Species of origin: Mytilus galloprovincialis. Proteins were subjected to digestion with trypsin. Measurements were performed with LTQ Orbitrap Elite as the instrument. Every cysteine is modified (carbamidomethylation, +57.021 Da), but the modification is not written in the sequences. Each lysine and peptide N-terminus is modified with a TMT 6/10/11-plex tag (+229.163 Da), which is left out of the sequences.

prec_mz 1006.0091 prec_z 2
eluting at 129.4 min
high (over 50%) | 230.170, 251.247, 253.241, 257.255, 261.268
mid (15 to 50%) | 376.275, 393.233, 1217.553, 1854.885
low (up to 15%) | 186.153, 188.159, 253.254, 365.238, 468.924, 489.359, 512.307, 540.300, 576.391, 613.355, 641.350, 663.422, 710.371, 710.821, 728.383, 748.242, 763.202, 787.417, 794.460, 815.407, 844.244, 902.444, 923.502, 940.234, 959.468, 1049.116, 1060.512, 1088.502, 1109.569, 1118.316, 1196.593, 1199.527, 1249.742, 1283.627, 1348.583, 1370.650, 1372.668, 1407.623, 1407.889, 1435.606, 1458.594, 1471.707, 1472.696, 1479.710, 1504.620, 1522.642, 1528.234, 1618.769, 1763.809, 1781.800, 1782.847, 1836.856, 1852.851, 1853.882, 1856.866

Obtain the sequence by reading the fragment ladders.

At charge 2+, a precursor m/z of 1006.0091 gives a neutral mass of 2010.004 Da.

y ladder (C-terminus first), start = water + proton (19.018):
y1 376.275: +357.257 = K(+229.16)
y2 489.359: +113.084 = L/I
y3 576.391: +87.032 = S
y4 663.422: +87.031 = S
y5 794.460: +131.038 = M
y6 923.502: +129.042 = E
y(n) 1109.569: +186.067 = possibly W, or A + D, or E + G
y(n) 1196.593: +87.024 = S
y(n) 1283.627: +87.034 = S
y(n) 1370.650: +87.023 = S
y(n) 1471.707: +101.057 = T
y(n) 1618.769: +147.062 = F
Remaining mass between the last y ion and MH+: 392.24 = Y with the terminal +229.16

For the b series, read from the N-terminus and start from a proton (1.007):
b1 393.233: +392.226 = Y with the terminal +229.16
b2 540.300: +147.067 = F
b3 641.350: +101.050 = T
b4 728.383: +87.033 = S
b5 815.407: +87.024 = S
b6 902.444: +87.037 = S
b7 959.468: +57.024 = G
b8 1088.502: +129.034 = E
b9 1217.553: +129.051 = E
b10 1348.583: +131.030 = M
b11 1435.606: +87.023 = S
b12 1522.642: +87.036 = S
What is left from the last b ion to MH+ less water: 470.36 = possibly K(+229.16) + L/I

The peptide assignment is YFTSSSGEEMSSLK, for which the calculated mass is 2010.002 Da. Note that the steps do not separate L from I.

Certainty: 0.99
Peak assignments:
230.170: whole tag
393.233: b1
376.275: y1
1217.553: b9
365.238: a1
540.300: b2
663.422: y4
1109.569: y8
794.460: y5
641.350: b3
1088.502: b8
1283.627: y10
489.359: y2
728.383: b4
1618.769: y13
1435.606: b11
576.391: y3
512.307: a2
902.444: b6
959.468: b7
1060.512: a8
1348.583: b10
1522.642: b12
1370.650: y11
787.417: a5
815.407: b5
1471.707: y12
1504.620: b12-H2O
1407.623: a11
710.371: b4-H2O
1196.593: y9
613.355: a3
923.502: y6
1199.527: b9-H2O